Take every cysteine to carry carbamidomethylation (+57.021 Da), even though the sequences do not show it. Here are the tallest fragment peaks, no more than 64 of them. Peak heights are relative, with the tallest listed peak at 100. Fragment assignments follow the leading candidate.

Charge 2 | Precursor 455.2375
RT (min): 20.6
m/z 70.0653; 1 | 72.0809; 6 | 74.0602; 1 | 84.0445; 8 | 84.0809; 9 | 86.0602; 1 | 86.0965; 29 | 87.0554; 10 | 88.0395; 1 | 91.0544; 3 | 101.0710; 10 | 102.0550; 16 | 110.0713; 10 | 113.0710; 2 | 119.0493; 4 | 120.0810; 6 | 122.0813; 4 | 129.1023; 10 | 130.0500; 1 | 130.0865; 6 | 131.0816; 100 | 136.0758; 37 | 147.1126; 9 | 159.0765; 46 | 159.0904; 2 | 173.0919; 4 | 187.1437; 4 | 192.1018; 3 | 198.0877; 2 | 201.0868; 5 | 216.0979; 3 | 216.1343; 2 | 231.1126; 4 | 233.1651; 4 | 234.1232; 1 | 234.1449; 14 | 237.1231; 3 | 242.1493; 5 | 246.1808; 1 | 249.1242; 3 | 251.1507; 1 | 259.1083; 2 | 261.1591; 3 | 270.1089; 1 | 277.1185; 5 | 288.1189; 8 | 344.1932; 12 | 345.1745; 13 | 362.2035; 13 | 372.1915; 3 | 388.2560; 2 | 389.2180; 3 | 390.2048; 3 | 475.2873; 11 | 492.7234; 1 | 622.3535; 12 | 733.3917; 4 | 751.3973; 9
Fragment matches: 84.0445 is imm. E-H2O, 84.0809 is imm. K-NH3, 86.0965 is imm. L/I, 101.0710 is imm. Q, 102.0550 is imm. E, 120.0810 is imm. F, 129.1023 is y1-H2O, 130.0865 is y1-NH3, 131.0816 is a2, 147.1126 is y1, 159.0765 is b2, 173.0919 is internal-AE-CO, 198.0877 is internal-QS-H2O, 201.0868 is internal-AE, 216.0979 is internal-QS, 216.1343 is y2-H2O, 233.1651 is internal-FI-CO, 234.1449 is y2, 242.1493 is internal-IQ, 249.1242 is internal-EF-CO, 259.1083 is internal-EF-H2O, 261.1591 is internal-FI, 270.1089 is b3-H2O, 277.1185 is internal-EF, 288.1189 is b3, 344.1932 is y3-H2O, 345.1745 is y3-NH3, 362.2035 is y3, 372.1915 is internal-EFI-H2O, 389.2180 is internal-FIQ, 390.2048 is internal-EFI, 475.2873 is y4, 622.3535 is y5, 733.3917 is y6-H2O, 751.3973 is y6
Likeliest peptide: SAEFIQSK
Confidence: 99%
Modifications: none
Formula: C40H64N10O14
Error: +0.1 ppm
Intensity explained: 79%
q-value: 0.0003
Measured neutral mass: 908.460 Da
Residues whose order the peaks leave open: S1-A2

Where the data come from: Conditions of this sample: organism: Helicobacter pylori. Digestion was done with trypsin.